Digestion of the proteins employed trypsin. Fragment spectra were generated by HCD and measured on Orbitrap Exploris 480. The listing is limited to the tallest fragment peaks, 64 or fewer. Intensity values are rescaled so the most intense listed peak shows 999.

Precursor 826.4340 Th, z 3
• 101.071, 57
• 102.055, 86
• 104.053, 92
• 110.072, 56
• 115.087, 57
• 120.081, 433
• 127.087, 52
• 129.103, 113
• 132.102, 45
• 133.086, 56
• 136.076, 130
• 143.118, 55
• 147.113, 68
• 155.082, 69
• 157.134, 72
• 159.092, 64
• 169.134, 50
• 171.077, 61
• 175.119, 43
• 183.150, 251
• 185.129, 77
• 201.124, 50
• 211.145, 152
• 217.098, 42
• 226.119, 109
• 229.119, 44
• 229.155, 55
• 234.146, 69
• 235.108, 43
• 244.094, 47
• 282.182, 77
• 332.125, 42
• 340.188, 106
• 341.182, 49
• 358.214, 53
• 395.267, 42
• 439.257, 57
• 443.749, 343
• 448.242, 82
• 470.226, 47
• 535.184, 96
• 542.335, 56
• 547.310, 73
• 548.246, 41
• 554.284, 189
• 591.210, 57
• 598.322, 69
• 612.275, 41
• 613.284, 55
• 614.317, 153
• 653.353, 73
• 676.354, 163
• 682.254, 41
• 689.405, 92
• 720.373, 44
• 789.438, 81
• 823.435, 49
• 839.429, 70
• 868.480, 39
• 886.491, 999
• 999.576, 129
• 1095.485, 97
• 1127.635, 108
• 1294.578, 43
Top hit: IAPIFFNTMEDAGALPIEVDVSK, 0.99
Mods: none; Molecular formula: C113H177N25O35S; Matched intensity: 69%; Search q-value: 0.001; Observed mass: 2476.280 Da; Order not shown by the fragments: I1-A2, N7-A12, G13-A14, D20-V21
Assigned peaks:
102.06 → imm E
104.05 → imm M
120.08 → imm F
129.10 → y_1-H2O
147.11 → y_1
157.13 → a_2
183.15 → internal PI-CO
185.13 → b_2
201.12 → internal EV-CO
211.15 → internal PI
229.12 → internal EV
234.15 → y_2
244.09 → internal DAG
282.18 → b_3
340.19 → internal PIE
358.21 → internal PIF
395.27 → b_4
439.26 → internal PIEV
443.75 → y_8^2+
448.24 → y_4
542.34 → b_5
547.31 → y_5
554.28 → internal PIEVD
653.35 → internal PIEVDV
676.35 → y_6
689.41 → b_6
720.37 → internal PIFFNT
789.44 → y_7
868.48 → y_8-H2O
886.49 → y_8
999.58 → y_9
1127.64 → y_11